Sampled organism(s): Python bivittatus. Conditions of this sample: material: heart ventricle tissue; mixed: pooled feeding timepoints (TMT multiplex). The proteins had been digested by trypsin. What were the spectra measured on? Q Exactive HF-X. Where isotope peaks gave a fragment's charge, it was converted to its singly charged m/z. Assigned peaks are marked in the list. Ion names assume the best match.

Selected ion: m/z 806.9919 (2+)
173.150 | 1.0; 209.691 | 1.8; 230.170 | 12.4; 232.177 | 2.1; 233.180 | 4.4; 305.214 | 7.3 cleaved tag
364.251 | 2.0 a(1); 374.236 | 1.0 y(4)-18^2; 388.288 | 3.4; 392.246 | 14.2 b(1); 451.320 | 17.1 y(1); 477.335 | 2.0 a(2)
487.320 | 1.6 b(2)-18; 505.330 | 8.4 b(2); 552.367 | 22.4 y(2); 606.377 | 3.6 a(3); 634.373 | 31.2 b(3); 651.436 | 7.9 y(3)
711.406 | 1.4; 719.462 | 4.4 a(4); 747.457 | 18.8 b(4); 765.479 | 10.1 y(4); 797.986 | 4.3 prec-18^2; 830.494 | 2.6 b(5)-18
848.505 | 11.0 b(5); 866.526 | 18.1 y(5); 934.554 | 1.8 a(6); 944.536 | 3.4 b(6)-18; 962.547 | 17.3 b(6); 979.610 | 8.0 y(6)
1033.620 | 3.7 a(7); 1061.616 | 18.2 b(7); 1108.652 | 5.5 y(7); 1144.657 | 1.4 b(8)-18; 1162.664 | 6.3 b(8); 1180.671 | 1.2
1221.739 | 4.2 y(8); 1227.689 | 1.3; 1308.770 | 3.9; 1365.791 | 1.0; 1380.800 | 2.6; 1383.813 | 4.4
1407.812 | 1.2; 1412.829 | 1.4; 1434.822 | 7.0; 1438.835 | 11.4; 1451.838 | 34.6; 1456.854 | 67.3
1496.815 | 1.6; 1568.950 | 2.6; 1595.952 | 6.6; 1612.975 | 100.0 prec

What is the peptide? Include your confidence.
1) (tmtpro)-SLEITNVTK(tmtpro) [99%]